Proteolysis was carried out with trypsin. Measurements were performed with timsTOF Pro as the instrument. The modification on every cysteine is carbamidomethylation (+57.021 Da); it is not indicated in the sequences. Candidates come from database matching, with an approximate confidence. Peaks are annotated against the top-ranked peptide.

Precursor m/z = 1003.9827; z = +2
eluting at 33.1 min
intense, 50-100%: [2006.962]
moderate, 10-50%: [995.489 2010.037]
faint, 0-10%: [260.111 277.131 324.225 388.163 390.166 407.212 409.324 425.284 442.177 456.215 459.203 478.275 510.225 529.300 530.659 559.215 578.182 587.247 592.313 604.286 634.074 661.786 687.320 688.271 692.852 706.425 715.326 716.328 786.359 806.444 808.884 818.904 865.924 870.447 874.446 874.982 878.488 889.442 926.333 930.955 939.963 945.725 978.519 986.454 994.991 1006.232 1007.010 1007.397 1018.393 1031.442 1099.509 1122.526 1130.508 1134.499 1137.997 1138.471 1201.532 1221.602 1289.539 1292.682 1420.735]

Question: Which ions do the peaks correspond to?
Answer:
478.275 y4
592.313 y5
806.444 y7
978.519 y9
1221.602 y11
1420.735 y13
874.446 y16²⁺
260.111 b2
388.163 b3
459.203 b4
715.326 b6
786.359 b7
1130.508 b10
1201.532 b11
865.924 y16-NH3²⁺
442.177 b4-NH3
994.991 p-H2O²⁺
995.489 p-NH3²⁺
2006.962 p

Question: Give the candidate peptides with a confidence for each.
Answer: MQQAQQAQDTATINSLMK - very high

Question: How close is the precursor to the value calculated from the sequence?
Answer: -2.6 ppm, based on a calculated m/z of 1003.9853.